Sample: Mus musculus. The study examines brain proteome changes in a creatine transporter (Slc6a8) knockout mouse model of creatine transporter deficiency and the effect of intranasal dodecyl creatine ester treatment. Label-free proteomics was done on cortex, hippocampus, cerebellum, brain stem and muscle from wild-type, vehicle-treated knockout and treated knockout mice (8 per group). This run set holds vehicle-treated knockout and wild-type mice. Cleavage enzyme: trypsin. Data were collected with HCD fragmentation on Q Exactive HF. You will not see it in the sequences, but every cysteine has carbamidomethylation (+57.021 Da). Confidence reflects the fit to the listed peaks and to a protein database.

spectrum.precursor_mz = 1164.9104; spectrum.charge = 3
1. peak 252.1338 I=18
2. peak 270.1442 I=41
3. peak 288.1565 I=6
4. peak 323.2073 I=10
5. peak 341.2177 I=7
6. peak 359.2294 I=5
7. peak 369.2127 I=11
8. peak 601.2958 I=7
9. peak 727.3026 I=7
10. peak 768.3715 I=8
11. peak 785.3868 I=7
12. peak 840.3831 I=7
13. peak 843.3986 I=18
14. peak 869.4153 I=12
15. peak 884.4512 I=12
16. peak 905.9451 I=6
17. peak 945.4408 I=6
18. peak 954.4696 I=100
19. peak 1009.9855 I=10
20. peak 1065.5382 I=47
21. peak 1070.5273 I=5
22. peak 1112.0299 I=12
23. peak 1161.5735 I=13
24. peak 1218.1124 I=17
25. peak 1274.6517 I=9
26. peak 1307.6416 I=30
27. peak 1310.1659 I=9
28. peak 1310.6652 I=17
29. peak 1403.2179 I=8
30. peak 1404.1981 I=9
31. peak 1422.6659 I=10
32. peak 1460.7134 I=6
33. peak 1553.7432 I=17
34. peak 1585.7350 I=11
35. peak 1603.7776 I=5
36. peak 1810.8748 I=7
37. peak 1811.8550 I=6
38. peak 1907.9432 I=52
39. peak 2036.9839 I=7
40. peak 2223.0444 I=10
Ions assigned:
b3-H2O	270.1442
b3	288.1565
int. PPK	323.2073
b4-H2O	369.2127
int. PPKYD	601.2958
y6	768.3715
y7	869.4153
y16(2+)	905.9451
b9	945.4408
y17(2+)	954.4696
y18-H2O(2+)	1009.9855
y9	1065.5382
y19(2+)	1112.0299
y20(2+)	1161.5735
y21(2+)	1218.1124
y22(2+)	1274.6517
y12	1307.6416
y23(2+)	1310.1659
y23(2+) M+1	1310.6652
y24(2+)	1403.2179
y13	1422.6659
y25(2+)	1460.7134
y27(2+)	1553.7432
y14	1585.7350
y16	1810.8748
y17	1907.9432
y18	2036.9839
y19	2223.0444
Match: VTSVGEDWAILVWEPPKYDGGQPVTGYLMER
Reliability: 99%
Formula: C160H238N38O48S
Precursor error: +0.6 ppm
Explained intensity: 83%
Bond coverage: 18 of 30
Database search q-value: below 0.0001
Protein match: Myosin-binding protein C, fast-type (Mybpc2, Q5XKE0)
Residues: 642-672
Measured neutral mass: 3491.709 Da